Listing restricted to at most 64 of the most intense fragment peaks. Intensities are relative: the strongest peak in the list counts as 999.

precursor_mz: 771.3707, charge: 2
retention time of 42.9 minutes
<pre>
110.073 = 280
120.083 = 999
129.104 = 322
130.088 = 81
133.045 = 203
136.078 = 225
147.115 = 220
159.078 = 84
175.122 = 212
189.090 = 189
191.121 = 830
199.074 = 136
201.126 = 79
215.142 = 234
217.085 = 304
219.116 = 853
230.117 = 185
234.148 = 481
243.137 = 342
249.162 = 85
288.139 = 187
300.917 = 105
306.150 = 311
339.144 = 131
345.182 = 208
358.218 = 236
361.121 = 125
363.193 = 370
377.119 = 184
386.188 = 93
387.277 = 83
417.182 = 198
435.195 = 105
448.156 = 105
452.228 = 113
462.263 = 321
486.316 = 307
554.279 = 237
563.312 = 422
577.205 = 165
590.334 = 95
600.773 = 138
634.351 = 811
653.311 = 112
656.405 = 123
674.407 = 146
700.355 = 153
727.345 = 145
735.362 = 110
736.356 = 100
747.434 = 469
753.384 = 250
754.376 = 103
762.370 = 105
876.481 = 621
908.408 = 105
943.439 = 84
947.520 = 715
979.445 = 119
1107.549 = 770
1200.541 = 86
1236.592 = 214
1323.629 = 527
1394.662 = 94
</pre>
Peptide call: FASEC[+57.0215]AEIATVESK
ID confidence: 99%
Also possible: -
Modified residues: carbamidomethylation on C5; Calculated mass: 1540.7079 Da; Bonds covered: 13 of 13; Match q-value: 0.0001; Protein's organism: Brochothrix thermosphacta; Stretches of unproven order: none
Ion assignments: {"120.08": "immonium F", "129.10": "y1-H2O", "130.09": "y1-NH3", "133.05": "immonium C(cam)", "147.12": "y1", "159.08": "int. AS", "189.09": "int. SE-CO", "191.12": "a2", "199.07": "int. SE-H2O", "201.13": "int. TV", "215.14": "int. EI-CO", "217.09": "int. SE", "219.12": "b2", "234.15": "y2", "243.14": "int. EI", "288.14": "b3-H2O", "306.15": "b3", "345.18": "y3-H2O", "361.12": "int. EC[+57.0215]A", "363.19": "y3", "377.12": "int. SEC[+57.0215]", "417.18": "b4-H2O", "435.20": "b4", "448.16": "int. ASEC[+57.0215]", "462.26": "y4", "554.28": "y10^2", "563.31": "y5", "634.35": "y6", "653.31": "y12-H2O^2", "747.43": "y7", "762.37": "precursor-H2O^2", "876.48": "y8", "947.52": "y9", "1107.55": "y10", "1236.59": "y11", "1323.63": "y12", "1394.66": "y13"}

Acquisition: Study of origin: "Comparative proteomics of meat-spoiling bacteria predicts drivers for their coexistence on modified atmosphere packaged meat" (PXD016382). Sample conditions: material: bacterial cells; medium: meat simulation medium; time: exponential growth phase. The enzyme used for digestion was trypsin. The measurements used Q Exactive HF-X as the mass spectrometer and HCD for fragmentation.